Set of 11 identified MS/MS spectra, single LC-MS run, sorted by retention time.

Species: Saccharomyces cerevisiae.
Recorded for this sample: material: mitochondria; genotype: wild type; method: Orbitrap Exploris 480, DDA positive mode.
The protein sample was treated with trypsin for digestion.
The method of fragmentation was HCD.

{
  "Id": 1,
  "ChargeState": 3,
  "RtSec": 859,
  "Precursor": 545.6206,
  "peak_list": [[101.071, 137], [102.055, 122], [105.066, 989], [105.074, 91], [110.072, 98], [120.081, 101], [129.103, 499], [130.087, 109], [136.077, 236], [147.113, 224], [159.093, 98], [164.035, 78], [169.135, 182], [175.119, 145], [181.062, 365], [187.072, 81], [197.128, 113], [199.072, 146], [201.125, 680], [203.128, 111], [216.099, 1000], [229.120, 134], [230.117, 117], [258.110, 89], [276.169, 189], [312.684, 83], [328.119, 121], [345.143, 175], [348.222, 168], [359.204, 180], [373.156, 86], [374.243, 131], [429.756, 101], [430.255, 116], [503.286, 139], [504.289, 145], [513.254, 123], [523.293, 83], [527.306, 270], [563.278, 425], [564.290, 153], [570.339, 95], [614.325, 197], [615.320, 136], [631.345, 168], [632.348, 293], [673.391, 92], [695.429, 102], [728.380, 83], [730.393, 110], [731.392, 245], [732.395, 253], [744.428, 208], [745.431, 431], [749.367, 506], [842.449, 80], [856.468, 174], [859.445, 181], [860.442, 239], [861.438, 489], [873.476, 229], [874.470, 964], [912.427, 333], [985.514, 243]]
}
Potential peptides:
* RQNKPVYWGTETR, 99%
PTMs: none
Chemical formula: C72H111N23O21
Share of listed intensity explained: 18%
Fragment matches: Imm-Q 101.07, Imm-E 102.06, Imm-Y 136.08, Imm-W 159.09, y1 175.12, y2 276.17, b5^2 312.68, b4 527.31, y5 563.28, y6 749.37, y7 912.43
Likely also present: SQELQENIK, charge 2, m/z 544.78; its peaks: y1 147.11, b2 216.10, b3 345.14, y3 374.24, y4 503.29, y5 631.35, y6 744.43, y7 873.48

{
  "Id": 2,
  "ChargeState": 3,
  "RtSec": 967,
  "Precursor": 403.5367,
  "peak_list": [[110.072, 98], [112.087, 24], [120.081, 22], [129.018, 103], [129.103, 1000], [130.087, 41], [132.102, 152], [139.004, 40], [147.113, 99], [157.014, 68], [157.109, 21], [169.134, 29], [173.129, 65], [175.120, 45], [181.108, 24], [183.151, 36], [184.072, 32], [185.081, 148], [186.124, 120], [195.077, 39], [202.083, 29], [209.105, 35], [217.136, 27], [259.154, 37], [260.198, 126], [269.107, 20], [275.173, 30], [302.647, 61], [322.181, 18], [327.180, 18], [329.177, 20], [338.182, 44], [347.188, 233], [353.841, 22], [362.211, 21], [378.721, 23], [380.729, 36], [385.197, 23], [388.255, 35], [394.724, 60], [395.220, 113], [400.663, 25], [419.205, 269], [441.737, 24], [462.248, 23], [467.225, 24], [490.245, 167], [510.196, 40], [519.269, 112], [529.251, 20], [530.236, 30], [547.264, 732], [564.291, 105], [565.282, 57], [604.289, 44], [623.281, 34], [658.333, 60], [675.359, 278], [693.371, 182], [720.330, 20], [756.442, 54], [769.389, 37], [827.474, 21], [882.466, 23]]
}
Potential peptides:
* NDPLGAHEDIK, 90%
PTMs: none
Chemical formula: C51H81N15O19
Share of listed intensity explained: 27%
Fragment matches: Imm-H 110.07, y1-18 129.10, y1-17 130.09, y1 147.11, a2 202.08, y2 260.20, y9^3 327.18, y7^2 385.20, y8^2 441.74, y7 769.39, y8 882.47
Likely also present: RFDAGKI, charge 2, m/z 403.73; its peaks: y1 132.10, y4 388.26, b3 419.21, b4 490.25, b5 547.26, b6 675.36

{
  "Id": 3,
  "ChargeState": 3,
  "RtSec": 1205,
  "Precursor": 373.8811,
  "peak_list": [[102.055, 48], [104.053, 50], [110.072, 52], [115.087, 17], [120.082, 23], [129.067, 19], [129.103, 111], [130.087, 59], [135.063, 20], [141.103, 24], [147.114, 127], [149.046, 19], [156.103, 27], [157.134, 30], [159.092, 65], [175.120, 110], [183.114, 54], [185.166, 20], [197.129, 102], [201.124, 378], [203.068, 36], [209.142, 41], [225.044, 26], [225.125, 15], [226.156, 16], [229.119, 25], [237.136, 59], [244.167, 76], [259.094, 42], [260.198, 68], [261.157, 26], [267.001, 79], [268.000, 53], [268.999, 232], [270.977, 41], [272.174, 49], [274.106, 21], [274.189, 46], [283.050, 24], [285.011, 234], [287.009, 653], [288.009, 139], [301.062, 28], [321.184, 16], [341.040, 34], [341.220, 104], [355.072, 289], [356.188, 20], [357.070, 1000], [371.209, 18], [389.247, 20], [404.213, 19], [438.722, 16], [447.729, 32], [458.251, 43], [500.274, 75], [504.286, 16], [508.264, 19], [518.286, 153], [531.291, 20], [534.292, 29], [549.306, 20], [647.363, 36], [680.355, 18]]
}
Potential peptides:
* KGYVTMVPPK, 90%
PTMs: none
Chemical formula: C52H86N12O13S
Share of listed intensity explained: 11%
Fragment matches: Imm-M 104.05, y1-18 129.10, y1-17 130.09, y1 147.11, y2-18 226.16, y2 244.17, y3 341.22, b5-18 531.29, b5 549.31

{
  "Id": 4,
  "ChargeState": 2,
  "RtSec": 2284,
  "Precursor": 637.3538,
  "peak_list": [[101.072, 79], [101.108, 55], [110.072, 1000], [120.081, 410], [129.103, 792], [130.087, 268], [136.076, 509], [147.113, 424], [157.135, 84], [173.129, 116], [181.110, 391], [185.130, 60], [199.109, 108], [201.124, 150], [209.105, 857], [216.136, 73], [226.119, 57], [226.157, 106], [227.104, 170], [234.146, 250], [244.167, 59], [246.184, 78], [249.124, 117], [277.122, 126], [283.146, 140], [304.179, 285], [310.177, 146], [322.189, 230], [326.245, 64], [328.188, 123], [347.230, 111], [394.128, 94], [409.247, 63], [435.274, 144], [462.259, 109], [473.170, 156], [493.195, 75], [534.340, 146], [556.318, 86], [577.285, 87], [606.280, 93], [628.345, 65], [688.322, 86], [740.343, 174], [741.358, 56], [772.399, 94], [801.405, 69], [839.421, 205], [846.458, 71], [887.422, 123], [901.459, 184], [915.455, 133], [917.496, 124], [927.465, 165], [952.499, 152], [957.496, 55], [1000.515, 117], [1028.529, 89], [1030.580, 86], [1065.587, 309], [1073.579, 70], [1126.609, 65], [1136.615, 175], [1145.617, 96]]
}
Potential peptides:
* KDLTDDINLVK, 99%
PTMs: none
Chemical formula: C55H96N14O20
Share of listed intensity explained: 24%
Fragment matches: a1 101.11, y1-18 129.10, y1-17 130.09, y1 147.11, a2 216.14, b2-18 226.12, b2-17 227.10, y2 246.18, prec-18^2 628.35, b6 688.32, b7 801.41, b8 915.46, y8 917.50, b9 1028.53, y9 1030.58, y10 1145.62
Likely also present: HALIVYDDLSK, charge 2, m/z 637.35; its peaks: b2 209.11, y2 234.15, b3 322.19, y3 347.23, b4 435.27, y4 462.26, b5 534.34, y5 577.29, y7 839.42, b8 927.47, y8 952.50, y9 1065.59

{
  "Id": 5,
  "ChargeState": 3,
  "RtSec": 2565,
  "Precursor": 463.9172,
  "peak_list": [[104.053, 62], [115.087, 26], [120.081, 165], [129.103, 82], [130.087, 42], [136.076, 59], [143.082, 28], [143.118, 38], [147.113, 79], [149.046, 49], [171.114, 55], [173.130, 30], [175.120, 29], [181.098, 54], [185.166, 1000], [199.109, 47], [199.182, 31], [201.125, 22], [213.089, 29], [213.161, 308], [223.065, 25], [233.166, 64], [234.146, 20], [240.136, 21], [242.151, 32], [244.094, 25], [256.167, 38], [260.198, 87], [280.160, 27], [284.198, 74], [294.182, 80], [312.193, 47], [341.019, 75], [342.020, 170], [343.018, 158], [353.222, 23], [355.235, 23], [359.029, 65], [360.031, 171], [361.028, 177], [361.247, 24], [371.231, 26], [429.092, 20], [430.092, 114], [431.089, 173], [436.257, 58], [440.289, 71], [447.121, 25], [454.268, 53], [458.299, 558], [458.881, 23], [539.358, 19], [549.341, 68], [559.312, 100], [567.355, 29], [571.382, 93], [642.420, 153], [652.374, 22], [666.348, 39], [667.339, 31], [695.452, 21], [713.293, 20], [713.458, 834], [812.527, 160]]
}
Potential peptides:
* EKEILSMPDLSK, 85%
PTMs: none
Chemical formula: C60H104N14O21S
Share of listed intensity explained: 7%
Fragment matches: Imm-M 104.05, y1-18 129.10, y1-17 130.09, y1 147.11, y2 234.15, b2-18 240.14, y5^2 280.16, y5 559.31

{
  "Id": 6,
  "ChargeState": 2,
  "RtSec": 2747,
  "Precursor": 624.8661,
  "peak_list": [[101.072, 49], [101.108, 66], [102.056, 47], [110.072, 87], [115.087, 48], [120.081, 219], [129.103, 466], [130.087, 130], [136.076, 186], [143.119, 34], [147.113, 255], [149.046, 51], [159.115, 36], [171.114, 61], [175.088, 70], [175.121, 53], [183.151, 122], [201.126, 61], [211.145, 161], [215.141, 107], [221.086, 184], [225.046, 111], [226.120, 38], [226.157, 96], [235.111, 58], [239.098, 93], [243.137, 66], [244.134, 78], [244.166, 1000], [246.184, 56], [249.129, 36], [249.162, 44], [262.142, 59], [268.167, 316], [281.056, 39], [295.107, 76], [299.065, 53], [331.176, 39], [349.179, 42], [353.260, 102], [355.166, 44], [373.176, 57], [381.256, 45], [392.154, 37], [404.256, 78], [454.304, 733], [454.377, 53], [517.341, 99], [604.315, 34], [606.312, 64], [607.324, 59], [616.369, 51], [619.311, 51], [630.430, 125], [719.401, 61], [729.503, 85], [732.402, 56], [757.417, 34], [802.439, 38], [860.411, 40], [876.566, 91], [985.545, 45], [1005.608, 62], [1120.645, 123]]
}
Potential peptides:
* KDEFVILGTVK, 99%
PTMs: none
Chemical formula: C58H97N13O17
Share of listed intensity explained: 33%
Fragment matches: a1 101.11, Imm-E 102.06, Imm-F 120.08, y1-18 129.10, y1-17 130.09, y1 147.11, b2-18 226.12, b2 244.13, y2 246.18, b3-18 355.17, b3 373.18, y4 404.26, y5 517.34, prec-17^2 616.37, b5 619.31, y6 630.43, y7 729.50, b6 732.40, y8 876.57, b9-18 985.55, y9 1005.61, y10 1120.65

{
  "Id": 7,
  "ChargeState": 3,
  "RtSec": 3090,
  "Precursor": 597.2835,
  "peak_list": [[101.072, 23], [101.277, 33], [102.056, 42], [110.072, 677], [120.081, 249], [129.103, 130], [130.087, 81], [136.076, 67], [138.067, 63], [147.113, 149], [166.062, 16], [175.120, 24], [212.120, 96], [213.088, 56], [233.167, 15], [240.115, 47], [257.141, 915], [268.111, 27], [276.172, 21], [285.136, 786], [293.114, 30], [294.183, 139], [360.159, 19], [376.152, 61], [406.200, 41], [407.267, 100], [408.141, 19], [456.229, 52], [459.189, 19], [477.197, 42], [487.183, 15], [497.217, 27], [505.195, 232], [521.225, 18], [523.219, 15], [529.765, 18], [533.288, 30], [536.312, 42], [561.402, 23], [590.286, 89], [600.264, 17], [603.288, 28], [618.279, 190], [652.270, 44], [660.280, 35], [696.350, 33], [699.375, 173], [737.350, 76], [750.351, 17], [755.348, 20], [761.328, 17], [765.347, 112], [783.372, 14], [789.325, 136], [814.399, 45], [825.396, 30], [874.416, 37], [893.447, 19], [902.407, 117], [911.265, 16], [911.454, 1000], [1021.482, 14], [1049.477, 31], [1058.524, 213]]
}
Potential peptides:
* KVEMDFSQEYMNLR, 90%
PTMs: none
Chemical formula: C77H120N20O25S2
Share of listed intensity explained: 8%
Fragment matches: Imm-Q 101.07, Imm-E 102.06, Imm-F 120.08, Imm-Y 136.08, y1 175.12, y4 533.29, b5 603.29, y5 696.35, b6 750.35, y6 825.40

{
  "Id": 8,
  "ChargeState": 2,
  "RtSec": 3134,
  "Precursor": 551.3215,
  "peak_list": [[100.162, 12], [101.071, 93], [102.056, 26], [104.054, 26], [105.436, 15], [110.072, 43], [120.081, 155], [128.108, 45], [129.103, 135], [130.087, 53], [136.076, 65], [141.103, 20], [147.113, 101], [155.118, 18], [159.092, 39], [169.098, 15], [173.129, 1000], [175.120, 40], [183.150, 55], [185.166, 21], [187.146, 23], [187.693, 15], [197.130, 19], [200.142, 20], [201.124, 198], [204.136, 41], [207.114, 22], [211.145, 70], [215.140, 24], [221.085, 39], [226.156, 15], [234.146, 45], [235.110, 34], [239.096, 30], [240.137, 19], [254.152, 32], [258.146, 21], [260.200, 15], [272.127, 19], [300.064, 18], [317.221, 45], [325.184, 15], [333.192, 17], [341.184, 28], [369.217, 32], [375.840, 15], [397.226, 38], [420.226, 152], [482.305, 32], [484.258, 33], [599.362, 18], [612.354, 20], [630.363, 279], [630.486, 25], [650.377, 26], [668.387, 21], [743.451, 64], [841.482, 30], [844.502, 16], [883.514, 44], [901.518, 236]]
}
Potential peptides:
* TVGTLPIWSK, 99%
PTMs: none
Chemical formula: C52H84N12O14
Share of listed intensity explained: 71%
Fragment matches: y1-18 129.10, y1-17 130.09, y1 147.11, Imm-W 159.09, a2 173.13, internal LP-28 183.15, internal TL-28 187.15, internal TL-18 197.13, b2 201.12, internal LP 211.15, internal TL 215.14, y2 234.15, b3-18 240.14, b3 258.15, b4-18 341.18, internal GTLP 369.22, internal PIW 397.23, y3 420.23, internal PIWS 484.26, y5-18 612.35, y5 630.36, y6 743.45, y7 844.50, y8-18 883.51, y8 901.52

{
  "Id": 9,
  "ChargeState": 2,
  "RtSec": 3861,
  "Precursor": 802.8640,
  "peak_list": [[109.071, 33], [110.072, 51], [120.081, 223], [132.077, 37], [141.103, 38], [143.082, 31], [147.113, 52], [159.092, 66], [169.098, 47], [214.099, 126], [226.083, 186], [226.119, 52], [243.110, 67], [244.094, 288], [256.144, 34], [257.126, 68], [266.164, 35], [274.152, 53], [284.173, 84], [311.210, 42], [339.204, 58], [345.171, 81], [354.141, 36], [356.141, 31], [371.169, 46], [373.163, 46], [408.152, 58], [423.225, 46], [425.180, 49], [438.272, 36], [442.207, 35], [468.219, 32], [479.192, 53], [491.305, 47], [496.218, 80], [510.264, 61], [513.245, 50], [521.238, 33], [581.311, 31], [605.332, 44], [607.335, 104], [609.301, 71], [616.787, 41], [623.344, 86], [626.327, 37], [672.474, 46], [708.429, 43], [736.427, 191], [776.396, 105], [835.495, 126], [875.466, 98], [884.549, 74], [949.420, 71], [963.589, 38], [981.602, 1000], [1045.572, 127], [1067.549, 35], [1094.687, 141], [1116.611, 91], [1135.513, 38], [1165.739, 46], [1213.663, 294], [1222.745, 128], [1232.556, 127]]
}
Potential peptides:
* WWPWSNQTEDQK, 90%
PTMs: none
Chemical formula: C74H97N19O22
Share of listed intensity explained: 9%
Fragment matches: y1 147.11, Imm-W 159.09, a2 345.17, b2 373.16, y10^2 616.79, y8 949.42, y9 1135.51, y10 1232.56

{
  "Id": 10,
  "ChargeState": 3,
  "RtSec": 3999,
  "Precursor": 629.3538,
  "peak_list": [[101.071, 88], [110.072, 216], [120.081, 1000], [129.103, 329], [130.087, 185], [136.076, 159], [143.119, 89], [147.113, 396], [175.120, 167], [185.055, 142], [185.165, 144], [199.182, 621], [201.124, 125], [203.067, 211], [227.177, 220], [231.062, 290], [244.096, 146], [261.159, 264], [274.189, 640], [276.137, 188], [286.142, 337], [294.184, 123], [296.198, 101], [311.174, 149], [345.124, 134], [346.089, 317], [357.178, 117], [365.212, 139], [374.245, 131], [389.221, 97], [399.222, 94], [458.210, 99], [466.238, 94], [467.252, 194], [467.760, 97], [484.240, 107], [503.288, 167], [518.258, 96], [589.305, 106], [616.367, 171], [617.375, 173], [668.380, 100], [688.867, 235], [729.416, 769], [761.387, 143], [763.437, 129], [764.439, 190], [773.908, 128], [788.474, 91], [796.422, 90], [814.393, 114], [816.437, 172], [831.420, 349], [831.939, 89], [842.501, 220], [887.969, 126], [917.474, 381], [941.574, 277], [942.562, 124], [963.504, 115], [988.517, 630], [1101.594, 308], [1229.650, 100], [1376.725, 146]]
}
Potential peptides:
* ENIINM(ox)TIVLPDGTIVK, 90%
PTMs: oxidation on M6
Chemical formula: C83H144N20O27S
Share of listed intensity explained: 19%
Fragment matches: y1-18 129.10, y1-17 130.09, y1 147.11, b2 244.10, b3 357.18, y7^2 365.21, y7 729.42, y8 842.50, y9 941.57
Likely also present: DDDFFIELNK, charge 2, m/z 628.30; its peaks: b2 231.06, y2 261.16, b3 346.09, y4 503.29, y5 616.37, y6 763.44

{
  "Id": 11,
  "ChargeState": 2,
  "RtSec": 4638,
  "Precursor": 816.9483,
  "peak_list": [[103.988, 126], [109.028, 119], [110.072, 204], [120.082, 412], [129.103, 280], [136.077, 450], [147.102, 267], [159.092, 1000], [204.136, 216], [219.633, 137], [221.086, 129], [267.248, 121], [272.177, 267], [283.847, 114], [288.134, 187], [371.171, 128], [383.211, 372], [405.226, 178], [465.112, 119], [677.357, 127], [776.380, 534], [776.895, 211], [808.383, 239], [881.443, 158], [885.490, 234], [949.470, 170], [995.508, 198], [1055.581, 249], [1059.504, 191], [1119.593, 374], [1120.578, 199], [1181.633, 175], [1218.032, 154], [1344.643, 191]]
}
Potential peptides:
* ITWIGLASNVGM(ox)AVGK, 90%
PTMs: oxidation on M12
Chemical formula: C73H121N19O21S
Share of listed intensity explained: 34%
Fragment matches: y1-18 129.10, Imm-W 159.09, y2 204.14, b3-18 383.21, y7 677.36, y10 949.47, b10 1055.58, y12 1119.59